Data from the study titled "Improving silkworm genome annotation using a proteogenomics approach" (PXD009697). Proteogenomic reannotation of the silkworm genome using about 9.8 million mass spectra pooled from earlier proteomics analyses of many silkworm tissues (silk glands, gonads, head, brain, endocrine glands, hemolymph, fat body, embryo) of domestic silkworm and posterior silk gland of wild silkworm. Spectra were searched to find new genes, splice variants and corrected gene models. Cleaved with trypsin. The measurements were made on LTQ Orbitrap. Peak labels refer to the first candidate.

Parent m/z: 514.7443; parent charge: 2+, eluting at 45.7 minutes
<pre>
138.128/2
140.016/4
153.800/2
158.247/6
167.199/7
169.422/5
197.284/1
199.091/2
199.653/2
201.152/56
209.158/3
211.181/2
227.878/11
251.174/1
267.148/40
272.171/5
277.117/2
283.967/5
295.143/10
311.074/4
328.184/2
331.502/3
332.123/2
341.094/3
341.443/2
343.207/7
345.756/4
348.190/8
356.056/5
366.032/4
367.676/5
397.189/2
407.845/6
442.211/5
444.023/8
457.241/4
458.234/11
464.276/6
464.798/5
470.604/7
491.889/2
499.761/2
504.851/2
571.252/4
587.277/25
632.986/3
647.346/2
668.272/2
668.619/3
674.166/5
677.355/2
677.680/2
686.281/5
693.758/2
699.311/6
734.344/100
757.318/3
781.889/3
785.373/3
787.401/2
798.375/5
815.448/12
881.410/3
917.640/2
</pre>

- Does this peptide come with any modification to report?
  Yes. Present: deamidation on N5.

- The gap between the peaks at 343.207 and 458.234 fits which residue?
  A gap of 115.027 fits asparagine (N) with deamidation, residue mass 115.027.

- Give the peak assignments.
  267.148: a2 | 272.171: y2 | 277.117: int. FE | 295.143: b2 | 343.207: y3 | 367.676: y6++ | 442.211: b3 | 458.234: y4 | 571.252: b4 | 587.277: y5 | 668.272: b5-H2O | 686.281: b5 | 734.344: y6 | 757.318: b6 | 881.410: y7

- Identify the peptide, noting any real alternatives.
  FFFEN[Deamidated]APR
Posterior probability: 0.99

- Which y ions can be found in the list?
  y2, y3, y4, y5, y6 and y7.